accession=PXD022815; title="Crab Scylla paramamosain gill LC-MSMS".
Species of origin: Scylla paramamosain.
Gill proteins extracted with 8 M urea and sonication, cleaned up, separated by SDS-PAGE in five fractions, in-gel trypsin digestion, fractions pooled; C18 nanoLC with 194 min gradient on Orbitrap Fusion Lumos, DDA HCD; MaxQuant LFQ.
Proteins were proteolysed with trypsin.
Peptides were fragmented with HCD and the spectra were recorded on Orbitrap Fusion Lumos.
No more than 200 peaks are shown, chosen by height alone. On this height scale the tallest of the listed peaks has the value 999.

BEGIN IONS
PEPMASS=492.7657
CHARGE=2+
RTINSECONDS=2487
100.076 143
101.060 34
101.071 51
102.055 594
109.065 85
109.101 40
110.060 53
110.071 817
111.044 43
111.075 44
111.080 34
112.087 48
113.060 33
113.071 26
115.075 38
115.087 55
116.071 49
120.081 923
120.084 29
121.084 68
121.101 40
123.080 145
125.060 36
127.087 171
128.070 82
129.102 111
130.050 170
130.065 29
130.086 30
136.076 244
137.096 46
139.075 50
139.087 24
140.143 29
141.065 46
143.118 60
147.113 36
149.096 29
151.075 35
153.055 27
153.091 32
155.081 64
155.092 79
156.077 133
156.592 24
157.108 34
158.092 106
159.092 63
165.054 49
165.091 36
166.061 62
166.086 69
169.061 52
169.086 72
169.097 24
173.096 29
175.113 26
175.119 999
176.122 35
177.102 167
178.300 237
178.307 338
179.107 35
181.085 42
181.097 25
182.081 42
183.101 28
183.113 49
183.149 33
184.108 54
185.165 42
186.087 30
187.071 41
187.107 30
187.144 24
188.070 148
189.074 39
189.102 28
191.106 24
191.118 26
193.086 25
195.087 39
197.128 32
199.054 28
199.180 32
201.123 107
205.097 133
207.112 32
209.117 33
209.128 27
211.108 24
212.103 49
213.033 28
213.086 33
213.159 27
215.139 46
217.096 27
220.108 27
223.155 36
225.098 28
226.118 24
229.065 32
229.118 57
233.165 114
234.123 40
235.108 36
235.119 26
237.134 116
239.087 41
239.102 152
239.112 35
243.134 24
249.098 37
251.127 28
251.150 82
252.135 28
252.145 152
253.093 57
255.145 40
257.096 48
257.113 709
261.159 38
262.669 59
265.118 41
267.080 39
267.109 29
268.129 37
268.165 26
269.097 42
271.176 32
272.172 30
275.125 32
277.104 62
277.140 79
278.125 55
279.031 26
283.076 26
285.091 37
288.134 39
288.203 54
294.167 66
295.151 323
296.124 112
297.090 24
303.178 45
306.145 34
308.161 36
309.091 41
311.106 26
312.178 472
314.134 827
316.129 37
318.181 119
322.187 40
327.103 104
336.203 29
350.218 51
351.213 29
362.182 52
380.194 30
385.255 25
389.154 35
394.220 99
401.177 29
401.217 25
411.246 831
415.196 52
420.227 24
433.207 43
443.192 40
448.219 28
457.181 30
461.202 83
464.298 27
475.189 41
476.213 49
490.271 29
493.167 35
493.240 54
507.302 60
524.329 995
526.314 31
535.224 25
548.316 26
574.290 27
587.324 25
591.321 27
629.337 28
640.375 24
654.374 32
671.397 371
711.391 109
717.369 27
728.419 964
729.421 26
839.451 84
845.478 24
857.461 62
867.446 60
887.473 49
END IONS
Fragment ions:
175.119 y1
312.178 y2
411.246 y3
524.329 y4
262.669 y4²⁺
671.397 y5
336.203 y5²⁺
728.419 y6
857.461 y7
128.070 b1
257.113 b2
314.134 b3
461.202 b4
574.290 b5
157.108 y1-H2O
158.092 y1-NH3
294.167 y2-H2O
295.151 y2-NH3
394.220 y3-NH3
507.302 y4-NH3
654.374 y5-NH3
711.391 y6-NH3
839.451 y7-H2O
420.227 y7-H2O²⁺
239.102 b2-H2O
296.124 b3-H2O
443.192 b4-H2O
100.076 a1
229.118 a2
433.207 a4
169.061 int EG-H2O
177.102 int GF-CO
185.165 int LV-CO
187.071 int EG
205.097 int GF
213.159 int LV
233.165 int FL-CO
237.134 int VH
261.159 int FL
318.181 int GFL
350.218 int LVH
102.055 immonium E
110.071 immonium H
112.087 immonium R-NH3
120.081 immonium F
111.075 immonium H+i
121.084 immonium F+i
176.122 y1+i
729.421 y6+i
Best match: [Formyl]-VEGFLVHR
ID confidence: 0.90
Modifications: formylation on the N-terminus
Theoretical neutral mass: 983.5189 Da
Intensity explained: 61%
Backbone bonds with an ion: 7 of 7
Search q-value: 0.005
Measured neutral mass: 983.517 Da
Order not shown by the fragments: none